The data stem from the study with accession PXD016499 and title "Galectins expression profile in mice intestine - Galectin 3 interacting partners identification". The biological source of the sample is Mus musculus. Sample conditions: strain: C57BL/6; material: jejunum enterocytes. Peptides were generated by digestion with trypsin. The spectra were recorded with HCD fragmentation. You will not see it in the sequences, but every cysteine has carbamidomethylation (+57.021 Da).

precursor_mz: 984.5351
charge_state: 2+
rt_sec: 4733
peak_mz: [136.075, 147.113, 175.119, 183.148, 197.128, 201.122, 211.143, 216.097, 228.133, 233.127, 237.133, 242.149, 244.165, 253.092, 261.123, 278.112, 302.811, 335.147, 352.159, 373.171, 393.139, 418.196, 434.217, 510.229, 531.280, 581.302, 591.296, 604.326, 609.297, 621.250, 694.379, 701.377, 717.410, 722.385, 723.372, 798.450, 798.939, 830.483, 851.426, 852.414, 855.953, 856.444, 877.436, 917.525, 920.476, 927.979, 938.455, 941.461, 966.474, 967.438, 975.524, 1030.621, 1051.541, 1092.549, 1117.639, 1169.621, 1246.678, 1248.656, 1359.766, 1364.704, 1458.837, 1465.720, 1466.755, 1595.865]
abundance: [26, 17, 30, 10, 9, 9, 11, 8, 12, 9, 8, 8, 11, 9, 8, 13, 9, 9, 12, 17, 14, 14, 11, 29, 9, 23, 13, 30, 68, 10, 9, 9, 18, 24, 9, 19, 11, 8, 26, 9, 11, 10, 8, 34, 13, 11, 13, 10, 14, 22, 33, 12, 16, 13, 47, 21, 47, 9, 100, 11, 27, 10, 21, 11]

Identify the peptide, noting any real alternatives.
1. KEDHVLESLSLLGLVCR, probability 99%

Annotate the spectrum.
y1 175.119
int SL 201.122
int HV 237.133
int DH 253.092
y2 335.147
int DHV 352.159
b3 373.171
y3 434.217
b4 510.229
a5 581.302
b5-H2O 591.296
y5 604.326
b5 609.297
y6 717.410
b6 722.385
y14 2+ 798.450
y7 830.483
b7 851.426
y15 2+ 855.953
y8 917.525
y16 2+ 920.476
b8 938.455
precursor-H2O 2+ 975.524
y9 1030.621
b9 1051.541
y10 1117.639
y11 1246.678
y12 1359.766
y13 1458.837

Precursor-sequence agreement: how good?
theoretical_mz=984.5328; error=+2.4 ppm.

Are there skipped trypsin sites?
1 left uncut: after K1.

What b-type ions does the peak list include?
b3, b4, b5, b6, b7, b8 and b9.

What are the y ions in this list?
y1, y2, y3, y5, y6, y7, y8, y9, y10, y11, y12, y13, y14, y15 and y16.